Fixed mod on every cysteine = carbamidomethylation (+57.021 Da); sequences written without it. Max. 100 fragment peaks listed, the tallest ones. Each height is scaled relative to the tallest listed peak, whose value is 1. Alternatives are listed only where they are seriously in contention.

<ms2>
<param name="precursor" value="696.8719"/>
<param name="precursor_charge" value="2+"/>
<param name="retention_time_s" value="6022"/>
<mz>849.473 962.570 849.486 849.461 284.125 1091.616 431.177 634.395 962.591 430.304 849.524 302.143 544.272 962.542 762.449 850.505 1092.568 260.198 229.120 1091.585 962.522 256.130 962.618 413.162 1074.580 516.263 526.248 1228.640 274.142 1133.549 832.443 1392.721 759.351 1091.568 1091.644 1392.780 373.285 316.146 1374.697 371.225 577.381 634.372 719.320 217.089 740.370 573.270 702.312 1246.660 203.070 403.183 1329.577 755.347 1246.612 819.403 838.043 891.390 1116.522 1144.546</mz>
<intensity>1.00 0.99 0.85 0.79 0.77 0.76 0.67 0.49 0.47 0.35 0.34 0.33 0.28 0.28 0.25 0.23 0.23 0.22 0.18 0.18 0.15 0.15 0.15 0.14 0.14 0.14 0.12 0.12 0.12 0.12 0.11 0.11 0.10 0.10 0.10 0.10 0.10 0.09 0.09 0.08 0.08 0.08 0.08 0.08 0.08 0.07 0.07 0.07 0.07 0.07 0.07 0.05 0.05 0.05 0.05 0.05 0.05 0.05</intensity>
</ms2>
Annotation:
260.198  y2+ +IK
373.285  y3+ +I
430.304  y4+ +G
577.381  y5+ +F
634.395  y6+ +G
762.449  y7+ +Q
849.486  y8+ +S
962.570  y9+ +I
1091.616  y10+ +E
203.070  b2+ +DS
431.177  b4+ +VE
544.272  b5+ +I
759.351  b7+ +SQ
1133.549  b11+
1246.612  b12+ +I
832.443  y8-NH3+
1074.580  y10-NH3+
284.125  b3-H2O+
413.162  b4-H2O+
526.248  b5-H2O+
1116.522  b11-NH3+
1228.640  b12-H2O+
274.142  a3+
403.183  a4+
229.120  internal VE
Shortlist: {"DSVEISQGFGIIK": 0.99}
Mods: none
Chemical formula: C62H101N15O21
Monoisotopic mass: 1391.7296 Da
Precursor mass error: -0.3 ppm
Share of listed intensity explained: 55%
Bond coverage: 11 of 12
Protein: Equilibrative nucleoside transporter 1 (D915_004198, A0A4E0R827)
Location: 289-301
Organism: Fasciola hepatica
Measured neutral mass: 1391.729 Da

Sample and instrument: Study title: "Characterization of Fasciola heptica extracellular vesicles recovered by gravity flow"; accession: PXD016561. This sample is of Fasciola hepatica origin. Extracellular vesicles from 5 h adult worm excretory-secretory culture, concentrated by gravity flow dialysis (1000 kDa) and 0.2 µm filtered; in-solution trypsin digestion, C18 stage tip, nanoLC-ESI-MS/MS on Orbitrap Fusion, Mascot/Scaffold search. Conditions of this sample: material: extracellular vesicles from excretory-secretory products; time: adult stage, 5 h culture; extract: gravity flow dialysis isolation. Proteins were proteolysed with trypsin.